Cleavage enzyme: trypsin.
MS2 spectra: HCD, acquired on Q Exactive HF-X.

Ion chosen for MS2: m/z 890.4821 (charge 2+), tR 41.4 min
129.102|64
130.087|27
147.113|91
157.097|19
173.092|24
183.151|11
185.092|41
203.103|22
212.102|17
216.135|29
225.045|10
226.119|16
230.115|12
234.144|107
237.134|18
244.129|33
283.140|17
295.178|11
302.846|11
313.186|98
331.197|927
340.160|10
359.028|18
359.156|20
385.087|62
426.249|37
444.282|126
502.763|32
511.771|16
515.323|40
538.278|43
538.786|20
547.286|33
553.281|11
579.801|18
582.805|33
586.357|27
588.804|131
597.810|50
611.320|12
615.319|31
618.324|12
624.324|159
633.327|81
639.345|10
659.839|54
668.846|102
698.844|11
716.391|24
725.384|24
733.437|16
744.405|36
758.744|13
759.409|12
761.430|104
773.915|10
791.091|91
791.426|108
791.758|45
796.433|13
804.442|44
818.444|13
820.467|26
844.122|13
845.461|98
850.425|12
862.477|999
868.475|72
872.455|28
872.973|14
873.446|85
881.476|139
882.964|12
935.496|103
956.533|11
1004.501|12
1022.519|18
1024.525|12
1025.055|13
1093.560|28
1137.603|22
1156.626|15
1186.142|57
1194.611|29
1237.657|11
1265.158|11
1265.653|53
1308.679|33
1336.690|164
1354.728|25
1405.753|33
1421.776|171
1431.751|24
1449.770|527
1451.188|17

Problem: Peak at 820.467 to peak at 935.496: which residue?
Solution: The peaks are 115.029 apart, matching asparagine (N) with deamidation with residue mass 115.027.

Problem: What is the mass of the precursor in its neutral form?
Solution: Taking the proton mass 1.00728 off the m/z and then multiplying by 2 gives 1778.950 Da.

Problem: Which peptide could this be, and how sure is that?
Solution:
1) ATPRPTPVN[Deamidated]SATAALPSK: 0.99

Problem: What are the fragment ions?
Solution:
- 129.102: y(1)-H2O
- 130.087: y(1)-NH3
- 147.113: y(1)
- 157.097: PS-CO internal
- 173.092: b(2)
- 185.092: PS internal
- 216.135: y(2)-H2O
- 226.119: ATA-H2O internal
- 234.144: y(2)
- 244.129: ATA internal
- 313.186: y(3)-H2O
- 331.197: y(3)
- 426.249: b(4)
- 444.282: y(4)
- 502.763: b(10)-H2O²⁺
- 511.771: b(10)²⁺
- 515.323: y(5)
- 538.278: b(11)-H2O²⁺
- 547.286: b(11)²⁺
- 586.357: y(6)
- 588.804: b(12)-H2O²⁺
- 597.810: b(12)²⁺
- 624.324: b(13)-H2O²⁺
- 633.327: b(13)²⁺
- 659.839: b(14)-H2O²⁺
- 668.846: b(14)²⁺
- 716.391: b(15)-H2O²⁺
- 725.384: b(15)²⁺
- 773.915: b(16)²⁺
- 804.442: y(16)²⁺
- 820.467: b(8)
- 881.476: prec-H2O²⁺
- 935.496: b(9)
- 1022.519: b(10)
- 1093.560: b(11)
- 1156.626: y(12)
- 1194.611: b(12)
- 1237.657: a(13)
- 1265.653: b(13)
- 1336.690: b(14)
- 1354.728: y(14)
- 1421.776: a(15)
- 1431.751: b(15)-H2O
- 1449.770: b(15)

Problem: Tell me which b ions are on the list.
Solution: b2, b4, b8, b9, b10, b11, b12, b13, b14, b15 and b16.